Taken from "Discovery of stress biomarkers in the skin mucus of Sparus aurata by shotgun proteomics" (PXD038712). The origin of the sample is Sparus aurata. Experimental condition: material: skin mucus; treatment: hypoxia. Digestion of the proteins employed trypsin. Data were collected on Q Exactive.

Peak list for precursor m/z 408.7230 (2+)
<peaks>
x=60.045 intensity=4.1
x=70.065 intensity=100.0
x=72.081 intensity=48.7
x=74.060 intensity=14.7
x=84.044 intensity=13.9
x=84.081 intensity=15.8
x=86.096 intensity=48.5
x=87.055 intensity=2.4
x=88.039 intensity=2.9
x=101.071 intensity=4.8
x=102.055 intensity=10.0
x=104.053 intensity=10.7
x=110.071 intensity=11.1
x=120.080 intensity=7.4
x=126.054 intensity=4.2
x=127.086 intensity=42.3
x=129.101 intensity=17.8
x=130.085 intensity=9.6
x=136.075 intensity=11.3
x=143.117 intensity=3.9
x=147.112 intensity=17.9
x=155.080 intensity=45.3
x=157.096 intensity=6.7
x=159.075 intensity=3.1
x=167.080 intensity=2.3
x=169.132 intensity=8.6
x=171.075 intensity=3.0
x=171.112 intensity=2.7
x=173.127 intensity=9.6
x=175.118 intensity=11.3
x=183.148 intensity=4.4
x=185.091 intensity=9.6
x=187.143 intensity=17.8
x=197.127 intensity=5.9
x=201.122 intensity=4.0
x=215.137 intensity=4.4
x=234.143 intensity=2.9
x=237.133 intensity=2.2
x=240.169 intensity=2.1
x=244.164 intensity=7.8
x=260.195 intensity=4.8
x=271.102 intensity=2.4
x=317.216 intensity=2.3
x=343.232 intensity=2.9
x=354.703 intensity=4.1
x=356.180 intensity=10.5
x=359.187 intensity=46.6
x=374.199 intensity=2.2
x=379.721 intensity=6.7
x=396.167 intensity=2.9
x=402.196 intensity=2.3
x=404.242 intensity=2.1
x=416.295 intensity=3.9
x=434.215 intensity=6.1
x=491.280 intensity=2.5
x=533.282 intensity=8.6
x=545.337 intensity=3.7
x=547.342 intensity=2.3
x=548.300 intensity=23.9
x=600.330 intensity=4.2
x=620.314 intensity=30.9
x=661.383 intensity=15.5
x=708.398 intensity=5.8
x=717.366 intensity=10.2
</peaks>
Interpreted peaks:
60.045: S immonium
70.065: P immonium
72.081: V immonium
169.132: a2
175.118: y1
197.127: b2
359.187: y6^2
434.215: y3
533.282: y4
620.314: y5
717.366: y6
Candidate: VPSVC(+57.02)VR
Match confidence: 98%
Mods: carbamidomethylation on C5
Chemical formula: C34H61N11O10S
Calculated monoisotopic mass: 815.4324 Da
Precursor error: -1.1 ppm
Explained intensity: 37%
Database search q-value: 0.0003
Protein: Galactose-specific lectin nattectin-like (LOC115584950, A0A671U4X7)
Taxon: Sparus aurata
Observed mass: 815.431 Da
Order not shown by the fragments: C5-V6